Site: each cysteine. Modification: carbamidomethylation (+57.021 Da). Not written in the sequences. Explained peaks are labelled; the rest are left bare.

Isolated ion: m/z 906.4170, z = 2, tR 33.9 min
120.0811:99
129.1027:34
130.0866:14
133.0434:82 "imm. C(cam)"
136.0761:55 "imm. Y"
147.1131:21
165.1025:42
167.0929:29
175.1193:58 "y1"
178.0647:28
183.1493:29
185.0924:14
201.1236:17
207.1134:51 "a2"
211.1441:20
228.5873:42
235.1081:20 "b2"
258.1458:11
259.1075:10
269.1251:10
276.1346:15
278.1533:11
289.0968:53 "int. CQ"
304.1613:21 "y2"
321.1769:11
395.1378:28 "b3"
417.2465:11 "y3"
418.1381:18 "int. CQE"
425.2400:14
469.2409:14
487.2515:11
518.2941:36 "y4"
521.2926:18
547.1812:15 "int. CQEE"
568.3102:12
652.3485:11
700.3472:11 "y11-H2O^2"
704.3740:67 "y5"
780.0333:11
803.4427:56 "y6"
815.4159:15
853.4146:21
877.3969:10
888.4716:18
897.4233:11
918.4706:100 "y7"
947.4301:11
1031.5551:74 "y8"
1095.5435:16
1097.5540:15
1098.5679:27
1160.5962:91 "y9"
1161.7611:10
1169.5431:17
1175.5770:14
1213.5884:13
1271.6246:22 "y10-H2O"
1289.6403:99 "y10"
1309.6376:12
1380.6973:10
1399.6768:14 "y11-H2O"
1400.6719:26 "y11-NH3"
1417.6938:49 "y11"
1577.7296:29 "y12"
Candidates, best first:
  AYCQEEIDVWTLER, probability 0.99
PTMs: only the fixed ones
Molecular formula: C79H118N20O27S
Precursor mass error: -0.1 ppm
Explained intensity: 59%
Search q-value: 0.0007
Protein's organism: Homo sapiens

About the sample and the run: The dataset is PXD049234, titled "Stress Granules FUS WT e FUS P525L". Species: Homo sapiens. Experimental condition: material: stress granule immunoprecipitate; genotype: FUS wild type; treatment: anti-GFP pull-down (GFP-G3BP1); stress: sodium arsenite 0.5 mM. Protein cleavage by trypsin. MS2 spectra: HCD, acquired on Orbitrap Exploris 480.